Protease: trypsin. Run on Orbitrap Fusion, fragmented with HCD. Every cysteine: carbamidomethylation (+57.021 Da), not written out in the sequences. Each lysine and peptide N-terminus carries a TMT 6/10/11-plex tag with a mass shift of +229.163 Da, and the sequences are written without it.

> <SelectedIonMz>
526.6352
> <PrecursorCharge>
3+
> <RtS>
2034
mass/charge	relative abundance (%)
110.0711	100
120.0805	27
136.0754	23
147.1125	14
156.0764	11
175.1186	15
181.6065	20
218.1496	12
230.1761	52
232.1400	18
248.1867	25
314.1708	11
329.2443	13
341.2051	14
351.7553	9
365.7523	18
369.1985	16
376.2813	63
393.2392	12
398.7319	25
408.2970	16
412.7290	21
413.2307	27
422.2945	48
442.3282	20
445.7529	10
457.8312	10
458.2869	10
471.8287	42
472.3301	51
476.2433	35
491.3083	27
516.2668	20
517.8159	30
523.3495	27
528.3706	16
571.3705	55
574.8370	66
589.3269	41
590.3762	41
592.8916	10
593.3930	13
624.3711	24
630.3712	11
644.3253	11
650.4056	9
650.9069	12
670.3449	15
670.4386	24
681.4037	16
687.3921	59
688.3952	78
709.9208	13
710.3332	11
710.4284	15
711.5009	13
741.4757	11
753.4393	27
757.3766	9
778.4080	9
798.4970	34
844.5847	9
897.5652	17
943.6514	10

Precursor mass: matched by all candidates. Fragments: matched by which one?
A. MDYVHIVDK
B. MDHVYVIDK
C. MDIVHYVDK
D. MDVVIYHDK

It's C: MDIVHYVDK.

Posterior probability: 0.99
Matched peaks:
| m/z | ion |
|---|---|
| 110.07 | imm H |
| 136.08 | imm Y |
| 376.28 | y1 |
| 413.23 | b5 2+ |
| 445.75 | y5 2+ |
| 476.24 | b2 |
| 491.31 | y2 |
| 589.33 | b3 |
| 590.38 | y3 |
| 688.40 | b4 |
| 753.44 | y4 |